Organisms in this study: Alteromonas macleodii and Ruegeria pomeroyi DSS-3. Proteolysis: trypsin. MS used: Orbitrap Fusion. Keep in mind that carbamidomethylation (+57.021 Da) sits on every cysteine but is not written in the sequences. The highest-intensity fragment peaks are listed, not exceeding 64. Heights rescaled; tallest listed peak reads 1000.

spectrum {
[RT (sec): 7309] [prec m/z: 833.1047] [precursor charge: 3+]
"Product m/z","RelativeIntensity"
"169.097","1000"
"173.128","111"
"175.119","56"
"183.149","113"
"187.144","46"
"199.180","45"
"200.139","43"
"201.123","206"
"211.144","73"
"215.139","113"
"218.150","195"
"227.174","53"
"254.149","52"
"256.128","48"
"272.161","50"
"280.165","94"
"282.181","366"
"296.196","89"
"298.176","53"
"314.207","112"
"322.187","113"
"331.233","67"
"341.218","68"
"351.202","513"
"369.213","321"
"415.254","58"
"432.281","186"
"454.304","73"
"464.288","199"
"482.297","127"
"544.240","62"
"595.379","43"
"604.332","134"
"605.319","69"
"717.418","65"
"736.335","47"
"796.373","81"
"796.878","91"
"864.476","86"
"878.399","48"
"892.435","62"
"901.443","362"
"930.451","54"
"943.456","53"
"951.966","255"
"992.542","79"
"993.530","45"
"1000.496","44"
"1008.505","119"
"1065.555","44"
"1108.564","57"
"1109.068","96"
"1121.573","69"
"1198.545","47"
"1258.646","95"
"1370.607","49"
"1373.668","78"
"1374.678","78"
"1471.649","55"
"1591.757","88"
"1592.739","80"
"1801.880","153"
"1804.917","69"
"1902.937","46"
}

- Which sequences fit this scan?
  PALSIITPISMDHEQFLGDTLAK [high, 99%]

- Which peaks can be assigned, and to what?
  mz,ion
169.097,b2
351.202,b4-H2O
282.181,b3
901.443,y16++
369.213,b4
951.966,y17++
201.123,y2-NH3
464.288,b5-H2O
218.150,y2
432.281,y4
1801.880,y16
604.332,y6
482.297,b5
1008.505,y18++
215.139,internal IT
183.149,internal PI-CO
314.207,y3-NH3
1109.068,y20++ isotope
1258.646,y11
280.165,internal PIS-H2O
796.878,y14++ isotope
1591.757,y14
864.476,y8
796.373,y14++
992.542,y9
1374.678,y12 isotope
1373.668,y12
454.304,a5
211.144,internal PI
1121.573,y10
341.218,a4
331.233,y3
717.418,y7
544.240,internal PISMD
892.435,y16-H2O++
415.254,y4-NH3
1108.564,y20++
298.176,internal PIS
227.174,internal II
943.456,y17-NH3++
254.149,internal ALS-H2O
272.161,internal ALS
187.144,internal IT-CO
1902.937,y17
199.180,internal II-CO
595.379,b6
200.139,y2-H2O

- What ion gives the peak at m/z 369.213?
  The annotation at m/z 369.213 is b4, which stands for the first 4 residues (PALS), charge 1+.

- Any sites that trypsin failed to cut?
  There are none.

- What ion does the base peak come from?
  The annotation at m/z 169.097 is b2, which stands for the first 2 residues (PA), charge 1+.